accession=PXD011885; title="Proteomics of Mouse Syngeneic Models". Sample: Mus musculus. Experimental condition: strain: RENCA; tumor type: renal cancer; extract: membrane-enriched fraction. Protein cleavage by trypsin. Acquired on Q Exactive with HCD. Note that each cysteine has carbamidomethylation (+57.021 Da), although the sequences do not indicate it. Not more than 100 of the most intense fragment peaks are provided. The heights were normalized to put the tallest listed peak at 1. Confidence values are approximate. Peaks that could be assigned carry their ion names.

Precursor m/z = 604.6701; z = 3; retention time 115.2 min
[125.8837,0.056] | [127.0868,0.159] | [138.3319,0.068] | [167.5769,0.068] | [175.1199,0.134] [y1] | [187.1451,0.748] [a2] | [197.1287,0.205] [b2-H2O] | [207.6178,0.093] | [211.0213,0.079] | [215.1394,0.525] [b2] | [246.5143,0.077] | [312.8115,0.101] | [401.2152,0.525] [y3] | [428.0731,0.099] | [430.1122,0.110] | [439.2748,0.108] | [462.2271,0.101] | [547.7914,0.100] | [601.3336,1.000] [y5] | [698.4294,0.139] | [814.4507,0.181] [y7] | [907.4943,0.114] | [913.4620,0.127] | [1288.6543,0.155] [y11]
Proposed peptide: TLLPVPTFENVSIPER
ID confidence: 0.90
PTMs: none
Chemical formula: C83H134N20O25
Explained intensity: 68%
Cleavages seen: 6 of 15
Protein match: Large ribosomal subunit protein uL16m (Mrpl16, Q99N93)
Residues whose order the peaks leave open: T1-L2, L3-V5, P6-E9, N10-V11, S12-I13, P14-E15